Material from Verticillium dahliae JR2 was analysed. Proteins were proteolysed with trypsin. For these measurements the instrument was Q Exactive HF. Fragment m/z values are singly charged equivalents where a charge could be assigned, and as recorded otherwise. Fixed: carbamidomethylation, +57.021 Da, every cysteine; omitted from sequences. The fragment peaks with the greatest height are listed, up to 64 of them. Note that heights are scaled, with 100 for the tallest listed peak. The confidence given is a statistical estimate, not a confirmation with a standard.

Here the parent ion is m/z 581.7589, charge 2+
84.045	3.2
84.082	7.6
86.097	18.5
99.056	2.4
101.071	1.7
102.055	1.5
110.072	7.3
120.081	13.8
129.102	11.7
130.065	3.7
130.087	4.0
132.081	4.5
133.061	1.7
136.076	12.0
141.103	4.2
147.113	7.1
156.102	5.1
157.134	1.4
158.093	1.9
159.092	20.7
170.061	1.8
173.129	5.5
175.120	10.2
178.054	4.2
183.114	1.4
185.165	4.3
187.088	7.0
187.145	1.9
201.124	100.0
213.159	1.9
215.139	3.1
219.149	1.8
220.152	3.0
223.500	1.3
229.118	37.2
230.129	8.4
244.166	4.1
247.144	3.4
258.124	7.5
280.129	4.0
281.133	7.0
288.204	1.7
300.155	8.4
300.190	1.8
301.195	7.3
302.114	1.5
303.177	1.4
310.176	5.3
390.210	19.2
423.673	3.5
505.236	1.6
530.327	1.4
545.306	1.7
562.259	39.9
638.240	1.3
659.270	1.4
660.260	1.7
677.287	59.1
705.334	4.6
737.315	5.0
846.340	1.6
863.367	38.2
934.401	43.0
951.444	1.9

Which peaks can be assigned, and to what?
| m/z | ion |
|---|---|
| 175.120 | y(1) |
| 303.177 | y(2) |
| 390.210 | y(3) |
| 505.236 | y(4) |
| 562.259 | y(5) |
| 677.287 | y(6) |
| 863.367 | y(7) |
| 934.401 | y(8) |
| 229.118 | b(2) |
| 300.155 | b(3) |
| 158.093 | y(1)-NH3 |
| 659.270 | y(6)-H2O |
| 660.260 | y(6)-NH3 |
| 846.340 | y(7)-NH3 |
| 423.673 | y(7)-NH3++ |
| 201.124 | a(2) |
| 230.129 | int. AW-CO |
| 258.124 | int. AW |
| 302.114 | int. WD |
| 84.045 | Q-NH3 immonium |
| 86.097 | L/I immonium |
| 101.071 | Q immonium |
| 159.092 | W immonium |

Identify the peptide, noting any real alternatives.
DIAWDGDSQR [confident]